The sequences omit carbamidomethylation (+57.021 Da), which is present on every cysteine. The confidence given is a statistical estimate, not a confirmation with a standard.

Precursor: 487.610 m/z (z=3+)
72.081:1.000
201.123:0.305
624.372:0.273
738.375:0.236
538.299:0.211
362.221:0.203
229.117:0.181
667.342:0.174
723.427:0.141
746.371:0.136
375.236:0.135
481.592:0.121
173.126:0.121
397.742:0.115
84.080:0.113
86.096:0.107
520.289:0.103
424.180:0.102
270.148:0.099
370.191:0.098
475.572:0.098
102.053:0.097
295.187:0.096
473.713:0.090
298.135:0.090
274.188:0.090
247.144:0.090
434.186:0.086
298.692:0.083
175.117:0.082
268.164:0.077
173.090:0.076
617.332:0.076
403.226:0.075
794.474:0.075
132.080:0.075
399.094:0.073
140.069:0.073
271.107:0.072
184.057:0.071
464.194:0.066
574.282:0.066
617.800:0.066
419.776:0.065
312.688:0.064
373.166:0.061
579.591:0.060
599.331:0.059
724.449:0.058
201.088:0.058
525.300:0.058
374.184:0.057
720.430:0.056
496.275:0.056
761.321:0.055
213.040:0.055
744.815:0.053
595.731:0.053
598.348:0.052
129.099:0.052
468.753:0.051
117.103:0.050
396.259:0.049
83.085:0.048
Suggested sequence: KVAPEVVAEYTVR
Estimated probability: 0.99
Chemical formula: C66H109N17O20; Monoisotopic mass: 1459.8035 Da; Explained intensity: 60%; Cleavages seen: 10 of 12; Source protein: Fructose-bisphosphate aldolase (L484_013808, W9QQH1); Precursor neutral mass: 1459.808 Da; Residues whose order the peaks leave open: K1-V2, A3-P4
Matched peaks:
* 72.08 = V immonium
* 84.08 = K-NH3 immonium
* 102.05 = E immonium
* 173.09 = internal AE-CO
* 173.13 = internal TV-CO
* 175.12 = y1
* 201.09 = internal AE
* 201.12 = internal TV
* 229.12 = internal EV
* 268.16 = internal VAP
* 274.19 = y2
* 312.69 = b6^2
* 362.22 = b7^2
* 375.24 = y3
* 396.26 = b4
* 397.74 = b8^2
* 468.75 = y8^2
* 496.28 = internal PEVVA
* 520.29 = y4-H2O
* 525.30 = b5
* 538.30 = y4
* 617.33 = y11^2
* 624.37 = b6
* 667.34 = y5
* 723.43 = b7
* 738.38 = y6
* 794.47 = b8

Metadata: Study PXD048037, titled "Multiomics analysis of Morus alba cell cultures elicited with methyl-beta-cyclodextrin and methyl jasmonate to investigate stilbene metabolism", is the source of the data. The analysed material came from Morus alba. Recorded for this sample: material: suspension culture cells; extract: total protein, phenol extraction, tryptic digest. The digestion used trypsin. These are CID spectra acquired on 6550 iFunnel Q-TOF LC/MS.